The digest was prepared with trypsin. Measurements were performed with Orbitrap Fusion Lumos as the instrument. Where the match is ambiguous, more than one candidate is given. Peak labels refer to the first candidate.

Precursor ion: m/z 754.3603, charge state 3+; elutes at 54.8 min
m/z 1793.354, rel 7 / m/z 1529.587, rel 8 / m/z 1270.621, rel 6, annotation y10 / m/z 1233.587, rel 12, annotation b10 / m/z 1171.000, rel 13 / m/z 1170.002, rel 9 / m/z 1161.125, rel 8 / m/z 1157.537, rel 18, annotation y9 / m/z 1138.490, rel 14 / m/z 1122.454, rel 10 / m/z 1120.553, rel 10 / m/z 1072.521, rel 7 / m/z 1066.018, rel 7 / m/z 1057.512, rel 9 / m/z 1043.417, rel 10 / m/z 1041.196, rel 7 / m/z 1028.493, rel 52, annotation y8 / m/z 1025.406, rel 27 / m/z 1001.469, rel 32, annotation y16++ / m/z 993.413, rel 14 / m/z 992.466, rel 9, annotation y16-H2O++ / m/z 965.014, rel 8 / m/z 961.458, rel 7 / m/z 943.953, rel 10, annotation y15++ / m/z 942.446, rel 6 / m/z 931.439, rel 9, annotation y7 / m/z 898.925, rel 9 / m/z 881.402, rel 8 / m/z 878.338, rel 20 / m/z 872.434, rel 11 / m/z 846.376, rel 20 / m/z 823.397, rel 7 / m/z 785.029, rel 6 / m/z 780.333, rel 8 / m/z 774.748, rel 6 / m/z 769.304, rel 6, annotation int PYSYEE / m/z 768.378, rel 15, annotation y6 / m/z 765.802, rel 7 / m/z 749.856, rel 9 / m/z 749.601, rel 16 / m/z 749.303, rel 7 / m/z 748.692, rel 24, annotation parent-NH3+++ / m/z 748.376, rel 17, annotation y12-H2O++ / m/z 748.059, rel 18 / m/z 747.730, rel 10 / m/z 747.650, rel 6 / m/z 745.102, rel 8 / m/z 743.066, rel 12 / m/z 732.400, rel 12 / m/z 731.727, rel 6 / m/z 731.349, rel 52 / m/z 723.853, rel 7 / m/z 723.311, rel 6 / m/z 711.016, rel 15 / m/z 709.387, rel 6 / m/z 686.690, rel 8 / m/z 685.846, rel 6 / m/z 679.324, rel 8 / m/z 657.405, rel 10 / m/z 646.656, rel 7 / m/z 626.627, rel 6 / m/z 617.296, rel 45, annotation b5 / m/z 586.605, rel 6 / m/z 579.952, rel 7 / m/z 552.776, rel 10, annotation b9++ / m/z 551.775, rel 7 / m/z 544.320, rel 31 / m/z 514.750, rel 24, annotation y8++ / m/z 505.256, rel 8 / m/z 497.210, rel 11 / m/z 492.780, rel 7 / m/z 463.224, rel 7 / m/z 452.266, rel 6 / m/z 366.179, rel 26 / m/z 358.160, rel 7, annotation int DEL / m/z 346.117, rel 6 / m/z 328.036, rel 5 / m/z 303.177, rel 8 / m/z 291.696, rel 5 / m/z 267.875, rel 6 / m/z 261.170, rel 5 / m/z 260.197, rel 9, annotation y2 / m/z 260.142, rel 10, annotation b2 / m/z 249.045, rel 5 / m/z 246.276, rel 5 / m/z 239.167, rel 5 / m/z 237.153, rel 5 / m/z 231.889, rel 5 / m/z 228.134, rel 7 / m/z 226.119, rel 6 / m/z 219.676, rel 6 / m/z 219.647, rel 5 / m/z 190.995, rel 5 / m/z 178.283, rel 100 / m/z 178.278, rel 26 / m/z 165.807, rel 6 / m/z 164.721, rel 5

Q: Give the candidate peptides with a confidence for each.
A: MKDELMDKLEPYSYEELK - 99%